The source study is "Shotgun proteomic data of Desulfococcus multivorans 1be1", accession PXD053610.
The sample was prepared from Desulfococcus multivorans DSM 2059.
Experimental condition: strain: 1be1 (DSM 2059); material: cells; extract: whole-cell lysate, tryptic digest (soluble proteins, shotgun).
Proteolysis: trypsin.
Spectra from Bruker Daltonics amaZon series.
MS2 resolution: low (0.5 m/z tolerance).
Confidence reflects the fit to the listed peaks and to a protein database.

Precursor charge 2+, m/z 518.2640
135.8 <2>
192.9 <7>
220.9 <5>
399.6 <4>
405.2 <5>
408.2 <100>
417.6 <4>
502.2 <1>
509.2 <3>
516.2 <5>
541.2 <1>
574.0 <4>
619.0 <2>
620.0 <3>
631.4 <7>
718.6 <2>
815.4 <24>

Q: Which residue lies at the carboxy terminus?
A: It is lysine (K).

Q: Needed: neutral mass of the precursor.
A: In daltons, 1034.513, from (m/z − 1.00728) × 2.

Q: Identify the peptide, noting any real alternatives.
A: {"GYPVVDEEK": "99%"}

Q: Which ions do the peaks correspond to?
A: 405.2 -> y3, 815.4 -> y7, 408.2 -> y7^2+, 220.9 -> b2, 516.2 -> b5, 631.4 -> b6, 502.2 -> y4-18, 192.9 -> a2, 509.2 -> prec-18^2+